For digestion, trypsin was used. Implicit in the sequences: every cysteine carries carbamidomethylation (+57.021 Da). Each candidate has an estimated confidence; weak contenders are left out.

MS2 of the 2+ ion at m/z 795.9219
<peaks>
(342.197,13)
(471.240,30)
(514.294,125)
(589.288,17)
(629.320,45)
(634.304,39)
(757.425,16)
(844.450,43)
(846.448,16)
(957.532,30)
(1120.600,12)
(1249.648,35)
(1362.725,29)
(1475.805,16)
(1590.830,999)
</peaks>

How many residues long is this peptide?
13 residues.

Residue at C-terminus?
It is arginine (R).

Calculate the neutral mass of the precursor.
In daltons, 1589.829, from (m/z − 1.00728) × 2.

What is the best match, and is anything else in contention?
DLLEYLSKDPIER
Reliability: firm

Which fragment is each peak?
1590.830 p, 514.294 y4, 629.320 y5, 844.450 y7, 634.304 b5, 1249.648 y10, 957.532 y8, 471.240 b4, 1362.725 y11, 1475.805 y12, 757.425 y6, 342.197 b3, 1120.600 y9

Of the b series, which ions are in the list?
b3, b4 and b5.

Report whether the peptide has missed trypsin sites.
The chain stayed uncut after K8, which makes 1.

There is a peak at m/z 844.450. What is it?
The m/z 844.450 peak is y7, meaning the last 7 residues (SKDPIER), charge 1+.